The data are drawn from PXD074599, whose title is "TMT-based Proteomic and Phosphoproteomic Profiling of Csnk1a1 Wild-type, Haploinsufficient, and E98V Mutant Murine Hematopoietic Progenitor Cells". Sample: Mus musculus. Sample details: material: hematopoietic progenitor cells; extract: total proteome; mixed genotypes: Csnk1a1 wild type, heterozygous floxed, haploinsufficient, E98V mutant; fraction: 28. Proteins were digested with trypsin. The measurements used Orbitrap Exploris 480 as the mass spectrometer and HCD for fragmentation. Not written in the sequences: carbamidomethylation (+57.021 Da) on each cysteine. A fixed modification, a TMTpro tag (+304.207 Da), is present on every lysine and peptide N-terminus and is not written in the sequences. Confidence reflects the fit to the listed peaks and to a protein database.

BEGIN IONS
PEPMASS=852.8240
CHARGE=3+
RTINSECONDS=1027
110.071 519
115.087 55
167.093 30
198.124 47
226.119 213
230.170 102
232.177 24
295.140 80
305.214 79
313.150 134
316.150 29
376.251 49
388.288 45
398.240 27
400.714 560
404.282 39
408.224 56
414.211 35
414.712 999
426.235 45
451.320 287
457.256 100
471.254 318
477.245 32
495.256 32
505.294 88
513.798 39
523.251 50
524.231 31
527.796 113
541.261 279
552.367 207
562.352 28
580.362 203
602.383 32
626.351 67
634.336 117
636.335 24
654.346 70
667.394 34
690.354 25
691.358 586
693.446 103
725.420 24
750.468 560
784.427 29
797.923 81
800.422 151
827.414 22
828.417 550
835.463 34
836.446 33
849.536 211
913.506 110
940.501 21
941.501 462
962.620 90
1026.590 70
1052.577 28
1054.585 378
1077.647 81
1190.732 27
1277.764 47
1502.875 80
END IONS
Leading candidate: AEEGHLIPQSLDLVGLEK (prob. 99%)
Mods: only the fixed ones
Chemical formula: C102[13C]14H192N24[15N]4O35
Theoretical neutral mass: 2555.4456 Da
Error: +1.8 ppm
Intensity explained: 80%
Cleavages seen: 16 of 17
Source protein: Tyrosyl-DNA phosphodiesterase 2 (Tdp2, Q9JJX7)
Location: 332-349
Order not shown by the fragments: P8-Q9
Peak assignments:
110.071: imm. H
198.124: PQ-CO internal
226.119: PQ internal
295.140: PQS-H2O internal
305.214: tag ion
313.150: PQS internal
316.150: SLD internal
376.251: b(1)
414.712: b(5)²⁺
426.235: IPQS internal
451.320: y(1)
471.254: b(6)²⁺
505.294: b(2)
527.796: b(7)²⁺
541.261: PQSLD internal
562.352: y(2)-H2O
580.362: y(2)
634.336: b(3)
654.346: PQSLDL internal
691.358: b(4)
693.446: y(3)
750.468: y(4)
797.923: b(12)²⁺
800.422: a(5)
828.417: b(5)
849.536: y(5)
913.506: a(6)
941.501: b(6)
962.620: y(6)
1026.590: y(16)²⁺
1054.585: b(7)
1077.647: y(7)
1190.732: y(8)
1277.764: y(9)
1502.875: y(11)